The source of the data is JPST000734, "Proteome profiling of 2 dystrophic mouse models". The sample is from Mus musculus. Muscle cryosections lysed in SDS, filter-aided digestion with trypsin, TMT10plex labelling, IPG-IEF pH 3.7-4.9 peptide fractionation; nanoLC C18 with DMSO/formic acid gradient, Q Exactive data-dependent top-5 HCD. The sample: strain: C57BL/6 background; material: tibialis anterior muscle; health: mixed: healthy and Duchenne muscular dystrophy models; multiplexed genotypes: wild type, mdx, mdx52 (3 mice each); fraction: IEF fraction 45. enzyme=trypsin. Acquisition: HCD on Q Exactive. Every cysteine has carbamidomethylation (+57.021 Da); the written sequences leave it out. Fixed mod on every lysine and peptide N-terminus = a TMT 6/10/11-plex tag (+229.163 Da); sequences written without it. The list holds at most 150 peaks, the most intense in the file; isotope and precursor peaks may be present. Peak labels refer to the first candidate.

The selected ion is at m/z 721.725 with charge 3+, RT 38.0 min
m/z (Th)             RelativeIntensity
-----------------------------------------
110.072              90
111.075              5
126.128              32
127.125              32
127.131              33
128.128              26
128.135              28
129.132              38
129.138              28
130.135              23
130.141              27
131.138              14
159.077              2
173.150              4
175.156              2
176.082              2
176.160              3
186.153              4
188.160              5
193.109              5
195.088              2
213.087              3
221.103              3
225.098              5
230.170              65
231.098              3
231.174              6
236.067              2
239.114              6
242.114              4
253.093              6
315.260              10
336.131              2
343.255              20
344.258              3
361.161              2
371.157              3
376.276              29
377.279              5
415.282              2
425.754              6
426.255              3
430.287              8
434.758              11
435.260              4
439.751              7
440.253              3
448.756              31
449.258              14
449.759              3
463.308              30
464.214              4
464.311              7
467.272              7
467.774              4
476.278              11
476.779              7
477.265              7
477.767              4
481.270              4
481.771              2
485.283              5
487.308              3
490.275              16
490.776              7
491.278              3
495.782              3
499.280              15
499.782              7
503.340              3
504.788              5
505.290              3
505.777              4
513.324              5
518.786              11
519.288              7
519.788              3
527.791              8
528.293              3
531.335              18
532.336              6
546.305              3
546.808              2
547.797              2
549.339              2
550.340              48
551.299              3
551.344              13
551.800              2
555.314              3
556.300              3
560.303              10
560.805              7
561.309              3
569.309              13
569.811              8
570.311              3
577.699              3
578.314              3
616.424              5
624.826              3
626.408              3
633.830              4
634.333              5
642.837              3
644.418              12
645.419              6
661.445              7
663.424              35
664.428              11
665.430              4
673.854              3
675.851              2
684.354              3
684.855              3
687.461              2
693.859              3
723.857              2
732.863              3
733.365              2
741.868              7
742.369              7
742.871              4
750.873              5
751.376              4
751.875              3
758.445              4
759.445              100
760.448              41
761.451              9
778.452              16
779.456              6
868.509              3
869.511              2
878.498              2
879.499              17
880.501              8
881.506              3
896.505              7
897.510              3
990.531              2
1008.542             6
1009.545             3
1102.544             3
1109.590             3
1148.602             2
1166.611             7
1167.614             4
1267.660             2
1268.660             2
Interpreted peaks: [(376.276, "y1 +K"), (463.308, "y2 +S"), (550.340, "y3 +S"), (663.424, "y4 +L"), (778.452, "y5 +D"), (879.499, "y6 +T"), (1008.542, "y7 +E"), (1109.590, "y8 +T"), (1166.611, "y9 +G"), (1267.660, "y10 +T"), (634.333, "y10^2+"), (343.255, "b1 +L"), (430.287, "b2 +S"), (531.335, "b3 +T"), (644.418, "b4 +L"), (759.445, "b5 +D"), (896.505, "b6 +H"), (448.756, "b6^2+"), (499.280, "b7^2+ +T"), (527.791, "b8^2+ +G"), (578.314, "b9^2+ +T"), (642.837, "b10^2+ +E"), (750.873, "b12^2+ +TD"), (645.419, "y4-H2O"), (990.531, "y7-H2O"), (1148.602, "y9-H2O"), (693.859, "y11-H2O^2+"), (513.324, "b3-H2O"), (626.408, "b4-H2O"), (878.498, "b6-H2O"), (439.751, "b6-H2O^2+"), (490.275, "b7-H2O^2+"), (518.786, "b8-H2O^2+"), (569.309, "b9-H2O^2+"), (633.830, "b10-H2O^2+"), (684.354, "b11-H2O^2+"), (741.868, "b12-H2O^2+"), (315.260, "a1"), (503.340, "a3"), (616.424, "a4"), (868.509, "a6"), (159.077, "int TG"), (213.087, "int TE-H2O"), (221.103, "int HT-H2O"), (225.098, "int DH-CO"), (231.098, "int TE"), (239.114, "int HT"), (253.093, "int DH"), (110.072, "Imm-H"), (230.170, "cleaved tag"), (126.128, "tag reporter"), (127.125, "tag reporter"), (127.131, "tag reporter"), (128.128, "tag reporter"), (128.135, "tag reporter"), (129.132, "tag reporter"), (129.138, "tag reporter"), (130.135, "tag reporter"), (130.141, "tag reporter"), (131.138, "tag reporter"), (111.075, "Imm-H 13C"), (231.174, "cleaved tag 13C"), (344.258, "b1 13C"), (377.279, "y1 13C"), (440.253, "b6-H2O^2+ 13C"), (449.258, "b6^2+ 13C"), (449.759, "b6^2+ 13C2"), (464.311, "y2 13C"), (490.776, "b7-H2O^2+ 13C"), (491.278, "b7-H2O^2+ 13C2"), (499.782, "b7^2+ 13C"), (519.288, "b8-H2O^2+ 13C"), (519.788, "b8-H2O^2+ 13C2"), (528.293, "b8^2+ 13C"), (532.336, "b3 13C"), (551.344, "y3 13C"), (569.811, "b9-H2O^2+ 13C"), (570.311, "b9-H2O^2+ 13C2"), (664.428, "y4 13C"), (665.430, "y4 13C2"), (684.855, "b11-H2O^2+ 13C"), (742.369, "b12-H2O^2+ 13C"), (742.871, "b12-H2O^2+ 13C2"), (751.376, "b12^2+ 13C"), (751.875, "b12^2+ 13C2"), (760.448, "b5 13C"), (761.451, "b5 13C2"), (779.456, "y5 13C"), (869.511, "a6 13C"), (880.501, "y6 13C"), (881.506, "y6 13C2"), (897.510, "b6 13C"), (1009.545, "y7 13C"), (1167.614, "y9 13C"), (1268.660, "y10 13C")]
Rank 1: LSTLDHTGTETDLSSK (0.99)
PTMs: only the fixed ones | Molecular formula: C86[13C]8H157N21[15N]2O34 | Theoretical neutral mass: 2162.1472 Da | Bonds covered: 15 of 15 | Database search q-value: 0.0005 | Protein match: Xin actin-binding repeat-containing protein 2 (Xirp2, Q4U4S6) | Location: 2455-2470 | Organism: Mus musculus